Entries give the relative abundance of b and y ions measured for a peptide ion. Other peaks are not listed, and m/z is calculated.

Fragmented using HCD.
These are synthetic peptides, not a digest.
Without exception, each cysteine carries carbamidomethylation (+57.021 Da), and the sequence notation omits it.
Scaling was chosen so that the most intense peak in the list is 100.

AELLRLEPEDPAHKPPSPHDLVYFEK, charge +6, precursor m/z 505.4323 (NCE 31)
147.113 40 y1
201.087 100 b2
212.116 2 y3++
276.155 34 y2
292.182 3 b5++
293.647 13 y4++
314.171 13 b3
343.181 2 y5++
348.724 2 b6++
413.245 8 b7++
423.224 68 y3
476.910 11 y12+++
491.256 4 b13+++
525.766 8 y8++
565.295 31 y14+++
566.305 11 b15+++
574.293 17 y9++
583.356 8 b5
583.806 3 b10++
586.287 86 y4
588.974 8 y15+++
617.809 3 y10++
621.325 74 y16+++
659.667 19 y17+++
666.335 12 y11++
685.356 24 y5
702.681 9 y18+++
714.862 73 y12++
735.032 46 y19+++
744.047 13 b20+++
778.909 11 y13++
781.741 10 b21+++
798.440 10 y6
800.428 4 b14++
825.483 25 b7
847.438 5 y14++
913.467 13 y7
931.483 7 y16++
1050.526 4 y8
1147.578 3 y9
1166.605 4 b10
1331.663 3 y11
1428.716 7 y12

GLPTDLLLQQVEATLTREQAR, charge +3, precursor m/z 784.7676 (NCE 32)
171.113 17 b2
175.119 4 y1
268.166 1 b3
374.215 2 y3
437.249 1 y7++
484.240 2 b5
487.773 1 y8++
503.257 1 y4
523.291 8 y9++
587.812 5 y10++
597.324 3 b6
637.347 11 y11++
701.376 22 y12++
710.408 3 b7
765.405 57 y13++
821.947 100 y14++
878.489 67 y15++
935.031 33 y16++
992.545 47 y17++
1043.069 44 y18++
1091.595 40 y19++

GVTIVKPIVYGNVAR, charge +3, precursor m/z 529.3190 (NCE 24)
157.097 19 b2
175.119 2 y1
246.156 5 y2
258.145 11 b3
258.648 2 y5++
340.180 30 y6++
345.224 2 y3
348.226 1 b7++
371.229 5 b4
389.714 2 y7++
454.302 9 b9++
459.267 11 y4
470.297 5 b5
494.782 11 y9++
516.289 45 y5
558.830 13 y10++
608.364 29 y11++
664.906 20 y12++
679.352 54 y6
715.430 100 y13++
778.421 7 y7
808.529 20 b8
907.598 23 b9
988.557 26 y9

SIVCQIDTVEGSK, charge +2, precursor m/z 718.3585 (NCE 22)
147.113 20 y1
201.123 41 b2
291.166 8 y3
300.192 17 b3
420.209 11 y4
460.222 7 b4
568.766 47 y10++
588.281 11 b5
618.300 100 y11++
620.325 15 y6
674.842 6 y12++
701.365 18 b6
735.352 36 y7
816.392 5 b7
848.436 33 y8
976.495 38 y9
1016.508 7 b9
1136.525 49 y10
1202.572 10 b11
1235.594 20 y11

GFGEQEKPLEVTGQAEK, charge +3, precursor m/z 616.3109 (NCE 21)
147.113 13 y1
205.097 21 b2
262.119 5 b3
276.155 6 y2
317.164 18 y6++
347.193 6 y3
366.698 20 y7++
431.219 8 y8++
475.251 8 y4
493.751 10 b9++
519.220 9 b5
532.273 64 y5
536.288 29 y10++
558.272 34 b10++
600.335 17 y11++
607.806 61 b11++
633.320 100 y6
648.262 10 b6
658.330 13 b12++
664.856 58 y12++
732.389 53 y7
776.357 9 b7
861.431 48 y8
986.494 9 b9
1071.568 22 y10
1115.537 12 b10